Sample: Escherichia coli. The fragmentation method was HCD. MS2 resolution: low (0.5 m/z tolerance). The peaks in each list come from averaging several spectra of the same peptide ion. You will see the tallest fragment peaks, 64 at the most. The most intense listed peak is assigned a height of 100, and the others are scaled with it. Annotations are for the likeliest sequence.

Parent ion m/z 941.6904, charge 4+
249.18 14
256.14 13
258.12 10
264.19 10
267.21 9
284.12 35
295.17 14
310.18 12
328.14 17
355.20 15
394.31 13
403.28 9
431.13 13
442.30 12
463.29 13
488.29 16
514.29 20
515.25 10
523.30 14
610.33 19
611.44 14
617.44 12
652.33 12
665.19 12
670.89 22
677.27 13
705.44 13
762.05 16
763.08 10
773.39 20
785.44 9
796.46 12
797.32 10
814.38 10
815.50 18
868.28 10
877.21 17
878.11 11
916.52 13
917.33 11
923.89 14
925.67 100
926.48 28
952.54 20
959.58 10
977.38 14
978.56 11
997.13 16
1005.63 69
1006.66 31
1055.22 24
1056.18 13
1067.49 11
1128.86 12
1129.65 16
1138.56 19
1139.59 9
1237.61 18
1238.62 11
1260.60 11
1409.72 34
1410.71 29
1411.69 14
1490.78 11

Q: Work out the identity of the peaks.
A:
394.31,y3+
523.30,y4+
652.33,y5+
815.50,y6+
952.54,y7+
1067.49,y8+
1138.56,y9+
1237.61,y10+
1409.72,y12+
705.44,y12++
762.05,y13++
877.21,y15++
925.67,y16++
1005.63,y17++
670.89,y17+++
1055.22,y18++
1128.86,y19++
814.38,b6+
977.38,b7+
1260.60,b10+
916.52,y16-H2O++
256.14,b2-H2O+
355.20,b3-H2O+
796.46,b6-H2O+
1490.78,b12-H2O+
978.56,b7+ isotope
1139.59,y9+ isotope
1238.62,y10+ isotope
1410.71,y12+ isotope

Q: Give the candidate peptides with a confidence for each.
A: WSVFFFYPADFTFVC[+57.0215]PTELGDVADHYEEL[+6.0201]QK [0.99]